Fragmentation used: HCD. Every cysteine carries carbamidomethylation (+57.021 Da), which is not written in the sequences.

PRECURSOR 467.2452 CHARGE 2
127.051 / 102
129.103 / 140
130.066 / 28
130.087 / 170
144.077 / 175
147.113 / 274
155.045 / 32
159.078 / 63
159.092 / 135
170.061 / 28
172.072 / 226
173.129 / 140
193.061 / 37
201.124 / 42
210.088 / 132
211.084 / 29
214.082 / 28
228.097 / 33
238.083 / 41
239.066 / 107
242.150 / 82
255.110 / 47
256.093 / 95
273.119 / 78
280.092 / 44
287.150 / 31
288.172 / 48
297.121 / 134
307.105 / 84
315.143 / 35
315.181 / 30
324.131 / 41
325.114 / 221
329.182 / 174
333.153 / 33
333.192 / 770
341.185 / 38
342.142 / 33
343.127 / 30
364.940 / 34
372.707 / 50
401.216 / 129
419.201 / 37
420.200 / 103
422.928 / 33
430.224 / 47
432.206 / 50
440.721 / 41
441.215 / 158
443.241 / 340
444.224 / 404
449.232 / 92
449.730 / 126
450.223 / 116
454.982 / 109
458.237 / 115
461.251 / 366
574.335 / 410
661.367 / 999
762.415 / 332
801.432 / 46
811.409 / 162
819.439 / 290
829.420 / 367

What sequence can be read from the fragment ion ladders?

Given a precursor m/z of 467.2452 and a charge of 2+, the neutral mass equals 932.476 Da.

y series read C-terminus first; origin at water plus a proton (19.018):
y1 147.113: +128.095 = K
y2 333.192: +186.079 = W
y3 461.251: +128.059 = Q
y4 574.335: +113.084 = L/I
y5 661.367: +87.032 = S
y6 762.415: +101.048 = T
y7 819.439: +57.024 = G
Mass difference, last y ion to MH+: 114.04 = N

b ions in order from the N-terminus, measured from a proton (1.007):
b2 172.072: +171.065 = a gap that may be G + N (this step gives no order)
b3 273.119: +101.047 = T

The peptide NGTSIQWK is the match, with a theoretical mass of 932.472 Da. These steps cannot tell L from I.

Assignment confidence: very strong, 99%
Annotated peaks:
129.103	y1-H2O
130.087	y1-NH3
144.077	a2
147.113	y1
155.045	b2-NH3
159.078	internal-GT
159.092	immonium W
172.072	b2
173.129	internal-SI-CO
201.124	internal-SI
242.150	internal-IQ
255.110	b3-H2O
256.093	b3-NH3
273.119	b3
287.150	internal-QW-CO
315.143	internal-QW
315.181	y2-H2O
329.182	internal-SIQ
333.192	y2
342.142	b4-H2O
343.127	b4-NH3
372.707	y6-H2O²⁺
401.216	y7-H2O²⁺
443.241	y3-H2O
444.224	y3-NH3
458.237	precursor-H2O²⁺
461.251	y3
574.335	y4
661.367	y5
762.415	y6
801.432	y7-H2O
819.439	y7